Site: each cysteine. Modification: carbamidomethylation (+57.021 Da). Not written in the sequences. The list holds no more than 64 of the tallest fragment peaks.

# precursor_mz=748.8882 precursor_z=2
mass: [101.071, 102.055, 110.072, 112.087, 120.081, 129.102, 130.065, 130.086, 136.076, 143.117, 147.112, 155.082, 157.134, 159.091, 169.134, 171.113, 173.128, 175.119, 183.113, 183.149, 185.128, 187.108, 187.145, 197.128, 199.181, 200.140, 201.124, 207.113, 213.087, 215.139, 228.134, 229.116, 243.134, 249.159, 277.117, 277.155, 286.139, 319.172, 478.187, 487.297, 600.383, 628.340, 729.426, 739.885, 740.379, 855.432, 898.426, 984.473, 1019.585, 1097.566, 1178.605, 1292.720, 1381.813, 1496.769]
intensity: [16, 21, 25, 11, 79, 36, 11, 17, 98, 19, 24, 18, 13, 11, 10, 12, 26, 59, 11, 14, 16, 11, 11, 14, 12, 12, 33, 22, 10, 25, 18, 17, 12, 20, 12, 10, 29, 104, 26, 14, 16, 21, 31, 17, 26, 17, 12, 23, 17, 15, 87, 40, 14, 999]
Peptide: unassigned
Neutral mass: 1495.762 Da

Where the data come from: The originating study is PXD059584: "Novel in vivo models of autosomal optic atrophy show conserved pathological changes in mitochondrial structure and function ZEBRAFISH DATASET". Sample source (organism): Danio rerio. 25 larval heads lysed in LYSE buffer with beads and sonication; iST kit (PreOmics) digestion; C18 nano-LC (Ultimate 3000 RSLCnano) on Q Exactive, HCD; MaxQuant label-free quantification. Experimental condition: material: larval heads. The peptides result from digestion with trypsin. The measurements were made on Q Exactive. The peak lists were processed by MaxQuant, which moves fragments of known charge to their 1+ m/z.